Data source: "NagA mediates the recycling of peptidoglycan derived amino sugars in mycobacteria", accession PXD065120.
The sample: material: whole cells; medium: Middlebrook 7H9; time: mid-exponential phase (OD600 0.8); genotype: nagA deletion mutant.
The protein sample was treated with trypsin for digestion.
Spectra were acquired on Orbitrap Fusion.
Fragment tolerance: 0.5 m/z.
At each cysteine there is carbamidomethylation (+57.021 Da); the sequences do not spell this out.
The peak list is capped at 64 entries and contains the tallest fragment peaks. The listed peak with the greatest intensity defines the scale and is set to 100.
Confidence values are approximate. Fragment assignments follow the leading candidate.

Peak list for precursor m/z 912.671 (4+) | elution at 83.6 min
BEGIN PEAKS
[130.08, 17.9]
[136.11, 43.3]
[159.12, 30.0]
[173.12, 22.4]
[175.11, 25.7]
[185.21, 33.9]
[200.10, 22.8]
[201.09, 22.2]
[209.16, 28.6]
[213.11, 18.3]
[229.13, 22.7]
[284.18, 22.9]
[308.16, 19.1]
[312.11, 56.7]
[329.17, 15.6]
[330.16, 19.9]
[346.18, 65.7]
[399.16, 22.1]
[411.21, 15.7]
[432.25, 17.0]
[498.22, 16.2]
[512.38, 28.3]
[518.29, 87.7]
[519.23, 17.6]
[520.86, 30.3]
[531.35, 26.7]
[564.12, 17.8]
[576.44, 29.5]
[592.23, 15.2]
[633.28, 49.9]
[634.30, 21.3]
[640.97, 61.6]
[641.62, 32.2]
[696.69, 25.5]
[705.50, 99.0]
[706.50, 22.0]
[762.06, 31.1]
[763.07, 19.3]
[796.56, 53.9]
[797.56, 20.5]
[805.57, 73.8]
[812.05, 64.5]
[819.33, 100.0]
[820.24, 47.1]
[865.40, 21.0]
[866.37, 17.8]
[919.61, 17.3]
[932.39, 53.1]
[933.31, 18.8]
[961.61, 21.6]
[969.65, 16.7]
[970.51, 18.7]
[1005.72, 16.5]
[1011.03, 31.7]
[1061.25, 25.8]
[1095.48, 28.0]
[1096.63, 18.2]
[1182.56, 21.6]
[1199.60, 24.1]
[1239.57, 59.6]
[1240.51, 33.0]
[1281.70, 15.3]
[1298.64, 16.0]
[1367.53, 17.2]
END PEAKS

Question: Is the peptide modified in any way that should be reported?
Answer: No, nothing to report.

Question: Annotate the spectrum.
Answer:
136.11  immonium Y
159.12  immonium W
175.11  y1
209.16  b2
308.16  b3
329.17  y3-17
346.18  y3
512.38  b9^2+
518.29  y5
519.23  y5 isotope
576.44  b10^2+
592.23  b5
633.28  y6
634.30  y6 isotope
640.97  b11^2+
705.50  b12^2+
762.06  b13^2+
805.57  b14^2+
819.33  y7
820.24  y7 isotope
865.40  b7
919.61  b16^2+
932.39  y8
933.31  y8 isotope
1061.25  b19-18^2+
1095.48  y9
1096.63  y9 isotope
1182.56  y10
1239.57  y11
1240.51  y11 isotope
1367.53  y12

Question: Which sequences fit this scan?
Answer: AHVFHSWSAQEEISPMTVTAAQGSYLWDGDGNR, very high

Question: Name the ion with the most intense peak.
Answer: The peak at m/z 819.33 is the ion y7, which here means the last 7 residues (WDGDGNR), charge 1+.